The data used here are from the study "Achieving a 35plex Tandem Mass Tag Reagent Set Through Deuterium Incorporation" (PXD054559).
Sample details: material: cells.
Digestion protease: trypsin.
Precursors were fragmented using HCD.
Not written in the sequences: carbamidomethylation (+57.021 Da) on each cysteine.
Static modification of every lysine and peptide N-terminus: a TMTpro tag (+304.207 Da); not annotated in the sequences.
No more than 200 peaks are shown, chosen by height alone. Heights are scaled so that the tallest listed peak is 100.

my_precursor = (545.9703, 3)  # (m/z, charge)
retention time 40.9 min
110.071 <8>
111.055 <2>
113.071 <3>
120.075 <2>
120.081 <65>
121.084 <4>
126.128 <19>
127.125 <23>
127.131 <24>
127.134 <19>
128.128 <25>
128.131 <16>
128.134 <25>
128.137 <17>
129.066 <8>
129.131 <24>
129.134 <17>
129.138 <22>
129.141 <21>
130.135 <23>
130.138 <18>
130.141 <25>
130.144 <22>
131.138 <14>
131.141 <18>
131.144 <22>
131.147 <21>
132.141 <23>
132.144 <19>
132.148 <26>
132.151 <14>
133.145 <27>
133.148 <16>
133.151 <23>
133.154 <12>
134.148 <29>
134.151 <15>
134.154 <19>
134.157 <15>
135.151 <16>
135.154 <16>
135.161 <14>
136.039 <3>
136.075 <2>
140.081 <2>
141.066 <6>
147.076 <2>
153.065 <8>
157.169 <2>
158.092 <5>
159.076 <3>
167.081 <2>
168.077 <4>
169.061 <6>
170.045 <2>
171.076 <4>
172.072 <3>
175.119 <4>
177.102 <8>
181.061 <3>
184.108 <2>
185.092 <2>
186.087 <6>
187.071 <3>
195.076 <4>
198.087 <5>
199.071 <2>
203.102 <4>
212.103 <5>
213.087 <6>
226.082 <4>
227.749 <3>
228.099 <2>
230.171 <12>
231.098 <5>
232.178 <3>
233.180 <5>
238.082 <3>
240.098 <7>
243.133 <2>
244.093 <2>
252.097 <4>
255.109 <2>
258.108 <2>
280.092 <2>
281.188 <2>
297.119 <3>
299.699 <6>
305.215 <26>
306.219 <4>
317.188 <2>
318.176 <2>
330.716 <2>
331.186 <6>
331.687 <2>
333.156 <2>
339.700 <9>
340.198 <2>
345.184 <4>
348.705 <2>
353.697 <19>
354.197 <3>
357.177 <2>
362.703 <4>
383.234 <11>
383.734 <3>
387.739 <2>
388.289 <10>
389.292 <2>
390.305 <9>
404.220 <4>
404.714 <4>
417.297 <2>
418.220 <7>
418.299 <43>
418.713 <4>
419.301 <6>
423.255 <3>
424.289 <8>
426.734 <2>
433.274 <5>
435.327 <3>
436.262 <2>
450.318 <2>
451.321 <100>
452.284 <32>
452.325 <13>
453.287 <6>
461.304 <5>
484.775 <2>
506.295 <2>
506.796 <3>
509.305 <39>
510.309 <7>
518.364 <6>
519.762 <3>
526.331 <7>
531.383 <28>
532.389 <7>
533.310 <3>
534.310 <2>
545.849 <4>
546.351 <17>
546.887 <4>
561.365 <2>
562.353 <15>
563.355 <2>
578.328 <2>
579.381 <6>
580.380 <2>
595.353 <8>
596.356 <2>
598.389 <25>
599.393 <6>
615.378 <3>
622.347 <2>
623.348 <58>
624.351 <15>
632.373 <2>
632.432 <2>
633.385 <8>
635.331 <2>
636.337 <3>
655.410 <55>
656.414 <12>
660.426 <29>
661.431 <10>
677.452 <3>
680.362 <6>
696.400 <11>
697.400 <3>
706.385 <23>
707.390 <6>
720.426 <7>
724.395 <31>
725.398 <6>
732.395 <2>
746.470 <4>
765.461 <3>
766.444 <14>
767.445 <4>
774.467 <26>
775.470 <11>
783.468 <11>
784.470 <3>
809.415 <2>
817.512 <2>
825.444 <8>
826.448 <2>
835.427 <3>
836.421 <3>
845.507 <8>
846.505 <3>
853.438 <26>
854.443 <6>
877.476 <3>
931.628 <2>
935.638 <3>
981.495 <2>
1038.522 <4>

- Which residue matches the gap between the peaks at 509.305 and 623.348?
  They sit 114.043 apart, and that matches asparagine (N) (residue mass 114.043).

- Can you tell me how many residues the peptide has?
  Peptide length = 9 residues.

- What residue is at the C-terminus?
  Lysine [K].

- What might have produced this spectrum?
  FGNTEQGFK - 99%

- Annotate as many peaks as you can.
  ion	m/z
y1	451.321
y2	598.389
y2²⁺	299.699
y3	655.410
y4	783.468
b1	452.284
b2	509.305
b3	623.348
b4	724.395
b5	853.438
b6	981.495
b7	1038.522
y2-H2O	580.380
y4-H2O	765.461
y4-NH3	766.444
b4-H2O	706.385
b5-H2O	835.427
a1	424.289
a3	595.353
a4	696.400
a5	825.444
int QG-CO	158.092
int GN	172.072
int QG	186.087
int TE-CO	203.102
int TE-H2O	213.087
int TE	231.098
int EQ-H2O	240.098
int EQ	258.108
int QGF	333.156
imm(F)	120.081
tag ion	305.215
tag reporter	126.128
tag reporter	127.125
tag reporter	127.131
tag reporter	127.134
tag reporter	128.128
tag reporter	128.131
tag reporter	128.134
tag reporter	128.137
tag reporter	129.131
tag reporter	129.134
tag reporter	129.138
tag reporter	129.141
tag reporter	130.135
tag reporter	130.138
tag reporter	130.141
tag reporter	130.144
tag reporter	131.138
tag reporter	131.141
tag reporter	131.144
tag reporter	131.147
tag reporter	132.141
tag reporter	132.144
tag reporter	132.148
tag reporter	132.151
tag reporter	133.145
tag reporter	133.148
tag reporter	133.151
tag reporter	133.154
tag reporter	134.148
tag reporter	134.151
tag reporter	134.154
tag reporter	134.157
tag reporter	135.151
tag reporter	135.154
tag reporter	135.161
imm(F) M+1	121.084
tag ion M+1	306.219
y1 M+1	452.325
b1 M+1	453.287
b2 M+1	510.309
a3 M+1	596.356
y2 M+1	599.393
b3 M+1	624.351
y3 M+1	656.414
a4 M+1	697.400
b4-H2O M+1	707.390
b4 M+1	725.398
y4-NH3 M+1	767.445
y4 M+1	784.470
a5 M+1	826.448
b5 M+1	854.443